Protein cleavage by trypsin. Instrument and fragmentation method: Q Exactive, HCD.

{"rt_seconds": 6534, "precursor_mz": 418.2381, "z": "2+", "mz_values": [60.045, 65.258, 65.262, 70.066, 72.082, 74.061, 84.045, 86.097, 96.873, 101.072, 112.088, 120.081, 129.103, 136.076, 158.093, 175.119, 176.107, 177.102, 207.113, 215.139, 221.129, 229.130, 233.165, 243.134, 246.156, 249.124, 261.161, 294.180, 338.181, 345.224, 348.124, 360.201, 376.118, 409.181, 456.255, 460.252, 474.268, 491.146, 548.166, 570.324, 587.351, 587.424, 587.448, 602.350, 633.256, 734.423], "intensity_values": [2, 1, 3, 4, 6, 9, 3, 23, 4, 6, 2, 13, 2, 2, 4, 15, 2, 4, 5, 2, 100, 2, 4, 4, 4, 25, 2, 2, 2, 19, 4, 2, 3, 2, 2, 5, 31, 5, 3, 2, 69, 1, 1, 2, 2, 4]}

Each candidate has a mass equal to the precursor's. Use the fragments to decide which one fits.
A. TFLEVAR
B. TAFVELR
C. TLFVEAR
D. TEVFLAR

A, i.e. TFLEVAR. Matching b and y ions: 8 for A, 2 for B, 5 for C and 3 for D.

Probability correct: 99%
Ion assignments:
175.119	y1
246.156	y2
345.224	y3
474.268	y4
587.351	y5
294.180	y5^2
734.423	y6
249.124	b2
158.093	y1-NH3
229.130	y2-NH3
456.255	y4-H2O
570.324	y5-NH3
74.061	a1
221.129	a2
215.139	internal LE-CO
233.165	internal FL-CO
243.134	internal LE
261.161	internal FL
72.082	V immonium
84.045	E-H2O immonium
86.097	L/I immonium
112.088	R-NH3 immonium
120.081	F immonium